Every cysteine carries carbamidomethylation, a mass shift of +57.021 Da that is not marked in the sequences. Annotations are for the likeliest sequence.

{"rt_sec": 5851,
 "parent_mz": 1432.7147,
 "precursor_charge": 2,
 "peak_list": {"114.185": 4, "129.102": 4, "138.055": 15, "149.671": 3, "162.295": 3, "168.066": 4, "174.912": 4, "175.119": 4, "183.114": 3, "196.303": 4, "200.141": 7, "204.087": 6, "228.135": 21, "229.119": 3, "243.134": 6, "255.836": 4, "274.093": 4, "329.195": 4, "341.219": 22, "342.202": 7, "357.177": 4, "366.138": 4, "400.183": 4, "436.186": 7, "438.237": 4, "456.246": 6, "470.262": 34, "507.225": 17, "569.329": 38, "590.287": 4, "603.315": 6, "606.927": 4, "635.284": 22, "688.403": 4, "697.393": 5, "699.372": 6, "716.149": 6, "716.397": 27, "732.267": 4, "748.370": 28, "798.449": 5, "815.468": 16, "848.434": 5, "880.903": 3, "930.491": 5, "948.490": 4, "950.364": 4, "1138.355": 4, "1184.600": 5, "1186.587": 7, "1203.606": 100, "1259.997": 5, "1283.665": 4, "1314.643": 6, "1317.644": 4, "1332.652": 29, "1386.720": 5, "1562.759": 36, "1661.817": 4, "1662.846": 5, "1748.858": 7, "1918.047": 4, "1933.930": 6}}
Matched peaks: 436.186 y3 +CEK; 507.225 y4 +A; 635.284 y5 +Q; 748.370 y6 +L; 948.490 y8 +TV; 1203.606 y11 +PGT; 1332.652 y12 +E; 1562.759 y14 +MV; 1661.817 y15 +V; 1748.858 y16 +S; 1933.930 y18 +GQ; 228.135 b2 +NL; 341.219 b3 +I; 470.262 b4 +E; 569.329 b5 +V; 716.397 b6 +F; 815.468 b7 +V; 930.491 b8 +D; 129.102 y1-18; 1186.587 y11-17; 1314.643 y12-18; 699.372 b6-17; 798.449 b7-17; 1184.600 b11-18; 1283.665 b12-18; 200.141 a2; 688.403 a6; 229.119 int EV; 243.134 int IE; 342.202 int IEV; 357.177 int PGTT; 400.183 int VDGQ; 456.246 int PGTTV
Possible sequences:
  NLIEVFVDGQSVMVEPGTTVLQACEK selected as M+1, probability 0.90
Modified residues: only the fixed ones
Source protein: NADH-ubiquinone oxidoreductase 75 kDa subunit, mitochondrial (NDUFS1, P28331)
Protein positions: 30-55
Protein's organism: Homo sapiens
Measured neutral mass: 2863.415 Da (M+1 peak)

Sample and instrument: Source organism: Homo sapiens. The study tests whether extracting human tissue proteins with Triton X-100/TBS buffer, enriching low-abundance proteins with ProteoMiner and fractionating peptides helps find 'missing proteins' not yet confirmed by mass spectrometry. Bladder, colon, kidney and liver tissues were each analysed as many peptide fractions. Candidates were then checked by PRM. Sample conditions: material: kidney tissue; method: LC-MS/MS, Q Exactive HF. The data were collected using HCD fragmentation.